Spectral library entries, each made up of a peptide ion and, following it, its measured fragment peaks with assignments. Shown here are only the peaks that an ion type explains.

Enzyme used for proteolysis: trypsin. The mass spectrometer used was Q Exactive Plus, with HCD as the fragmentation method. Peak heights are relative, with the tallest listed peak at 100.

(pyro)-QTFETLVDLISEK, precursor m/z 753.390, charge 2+
102.055 6 imm(E)
120.081 100 imm(F)
129.102 6 y1-H2O
147.113 11 y1
213.087 10 b2
215.138 5 internal TL
276.155 6 y2
277.118 19 internal FE
328.186 13 internal LVD
332.160 5 a3
342.144 17 b3-H2O
360.154 23 b3
363.187 43 y3
458.776 6 y8^2
476.270 11 y4
489.197 11 b4
572.233 32 b5-H2O
589.355 6 y5
590.242 8 b5
685.319 16 b6-H2O
703.321 6 b6
704.380 31 y6
803.447 45 y7
916.536 23 y8
1017.575 19 y9
Conf.: 99%

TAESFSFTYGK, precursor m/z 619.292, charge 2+
102.055 19 imm(E)
120.081 47 imm(F)
129.102 51 y1-H2O
130.086 15 y1-NH3
136.076 43 imm(Y)
145.097 100 a2
147.113 25 y1
155.082 6 b2-H2O
173.092 67 b2
186.124 6 y2-H2O
187.109 5 y2-NH3
199.071 6 internal ES-H2O
201.087 7 internal AE
204.134 18 y2
207.113 8 internal SF-CO
217.082 5 internal ES
235.108 8 internal SF
302.135 8 b3
367.197 20 y3
468.245 20 y4
615.309 13 y5
702.344 23 y6
849.408 19 y7
936.444 25 y8
1047.476 11 y9-H2O
1065.481 24 y9
1136.519 4 y10
Conf.: 99%

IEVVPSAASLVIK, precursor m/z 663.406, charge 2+
102.055 6 imm(E)
129.102 15 y1-H2O
130.086 6 y1-NH3
147.113 10 y1
215.139 23 a2
243.133 100 b2
254.149 10 internal ASL-H2O
260.196 3 y2
272.159 9 internal ASL
327.165 8 internal PSAA
342.202 58 b3
359.264 3 y3
371.230 5 internal ASLV
413.275 5 a4
414.194 3 internal PSAAS
441.271 3 b4
443.273 9 y9^2
472.349 2 y4
527.285 8 internal PSAASL
559.383 3 y5
598.355 3 y12-NH3^2
630.419 3 y6
701.453 4 y7
788.492 5 y8
867.528 3 y9-H2O
885.538 81 y9
984.605 9 y10
1083.678 10 y11
Conf.: 99%

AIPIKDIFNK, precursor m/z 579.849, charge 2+
120.081 52 imm(F)
129.102 68 y1-H2O
130.086 13 y1-NH3
147.113 28 y1
157.133 100 a2
185.129 14 b2
244.130 6 y2-NH3
261.156 15 y2
282.181 5 b3
408.222 8 y3
454.268 13 internal PIKD
487.785 27 y8^2
521.307 13 y4
567.348 11 internal PIKDI
636.335 18 y5
714.417 11 internal PIKDIF
764.430 55 y6
877.511 16 y7
956.554 5 y8-H2O
957.529 4 y8-NH3
974.566 46 y8
Conf.: 99%